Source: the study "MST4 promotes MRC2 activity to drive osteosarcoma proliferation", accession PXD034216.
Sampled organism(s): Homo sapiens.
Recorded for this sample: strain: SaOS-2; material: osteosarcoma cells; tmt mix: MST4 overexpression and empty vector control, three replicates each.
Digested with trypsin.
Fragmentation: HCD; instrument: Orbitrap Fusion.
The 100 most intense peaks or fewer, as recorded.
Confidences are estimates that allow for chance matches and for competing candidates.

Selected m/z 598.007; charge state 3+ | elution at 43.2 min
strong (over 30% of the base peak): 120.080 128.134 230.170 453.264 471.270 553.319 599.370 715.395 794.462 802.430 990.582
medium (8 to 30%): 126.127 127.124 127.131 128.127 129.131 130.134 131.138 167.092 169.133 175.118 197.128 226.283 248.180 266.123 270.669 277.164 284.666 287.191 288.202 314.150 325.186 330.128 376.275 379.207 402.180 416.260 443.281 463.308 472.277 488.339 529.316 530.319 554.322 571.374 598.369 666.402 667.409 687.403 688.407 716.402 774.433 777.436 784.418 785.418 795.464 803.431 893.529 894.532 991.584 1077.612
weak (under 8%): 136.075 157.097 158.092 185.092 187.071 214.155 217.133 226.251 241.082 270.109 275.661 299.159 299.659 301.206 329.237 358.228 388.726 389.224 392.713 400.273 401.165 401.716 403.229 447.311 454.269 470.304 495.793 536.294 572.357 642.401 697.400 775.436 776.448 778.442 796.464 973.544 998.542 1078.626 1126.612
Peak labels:
175.118  y1 +R
288.202  y2 +L
416.260  y3 +Q
553.319  y4 +H
277.164  y4²⁺
666.402  y5 +L
794.462  y6 +Q
893.529  y7 +V
990.582  y8 +P
495.793  y8²⁺
1077.612  y9 +S
287.191  b1 +[TMT6plex]-G
471.270  b3 +PS
715.395  b5 +PF
802.430  b6 +S
998.542  b8 +PV
1126.612  b9 +Q
158.092  y1-NH3
536.294  y4-NH3
777.436  y6-NH3
973.544  y8-NH3
453.264  b3-H2O
784.418  b6-H2O
443.281  a3
687.403  a5
774.433  a6
157.097  internal PS-CO
169.133  internal PV-CO
185.092  internal PS
197.128  internal PV
266.123  internal HQ
325.186  internal PVQ
379.207  internal QLH
120.080  immonium F
230.170  intact tag
126.127  tag reporter
127.124  tag reporter
127.131  tag reporter
128.127  tag reporter
128.134  tag reporter
129.131  tag reporter
130.134  tag reporter
131.138  tag reporter
454.269  b3-H2O iso1
472.277  b3 iso1
554.322  y4 iso1
667.409  y5 iso1
688.407  a5 iso1
716.402  b5 iso1
775.436  a6 iso1
778.442  y6-NH3 iso1
785.418  b6-H2O iso1
795.464  y6 iso1
796.464  y6 iso2
803.431  b6 iso1
894.532  y7 iso1
991.584  y8 iso1
Sequence: [TMT6plex]-GPSPFSPVQLHQLR
Certainty: 0.99
Mods: a TMT 6/10/11-plex tag on the N-terminus | Molecular formula: C79[13C]4H131N22[15N]O21 | Matched intensity: 74% | Cleavages seen: 11 of 13 | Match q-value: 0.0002 | Source protein: SWI/SNF-related matrix-associated actin-dependent regulator of chromatin subfamily A member 2 (SMARCA2, P51531) | Position in protein: 170-183 | Protein's organism: Homo sapiens | Order not shown by the fragments: P2-S3, P4-F5